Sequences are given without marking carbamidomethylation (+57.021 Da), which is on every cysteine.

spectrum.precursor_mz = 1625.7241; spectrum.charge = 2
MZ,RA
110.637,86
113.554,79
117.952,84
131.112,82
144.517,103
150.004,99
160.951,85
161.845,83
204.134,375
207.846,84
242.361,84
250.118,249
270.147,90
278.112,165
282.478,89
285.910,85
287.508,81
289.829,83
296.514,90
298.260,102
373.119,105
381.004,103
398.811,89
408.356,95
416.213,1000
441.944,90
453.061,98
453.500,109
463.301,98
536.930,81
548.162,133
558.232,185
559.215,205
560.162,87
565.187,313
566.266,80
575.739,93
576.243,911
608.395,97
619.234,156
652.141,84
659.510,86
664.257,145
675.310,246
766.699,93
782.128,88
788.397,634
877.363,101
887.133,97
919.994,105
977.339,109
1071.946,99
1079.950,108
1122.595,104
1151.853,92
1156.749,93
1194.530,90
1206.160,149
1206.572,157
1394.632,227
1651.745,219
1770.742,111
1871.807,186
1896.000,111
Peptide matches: {"NYDGDVQSDSVAQGYGSLGMMTSVLVCPDGK": 0.90}
Theoretical neutral mass: 3249.4264 Da | Error: +2.2 ppm | Intensity explained: 52% | Bonds covered: 10 of 30 | Protein: Isocitrate dehydrogenase [NADP] cytoplasmic (IDH1, O75874) | Species: Homo sapiens
Explained peaks:
416.213  y4
576.243  y5
788.397  y7
204.134  y2
565.187  b5
250.118  a2
675.310  y6
1394.632  y13
559.215  y5-NH3
558.232  y5-H2O
278.112  b2
1206.572  y11
664.257  b6
548.162  b5-NH3
977.339  b9-NH3
373.119  CPD internal

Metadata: The sample comes from Homo sapiens. Recorded for this sample: clinical group: histologically normal; time: adult; material: testis; extract: basic reversed-phase peptide fractionation; method: basic reversed-phase fractionation, LTQ Orbitrap Elite; fraction: 20. Peptides were generated by digestion with trypsin. Fragmentation mode: HCD.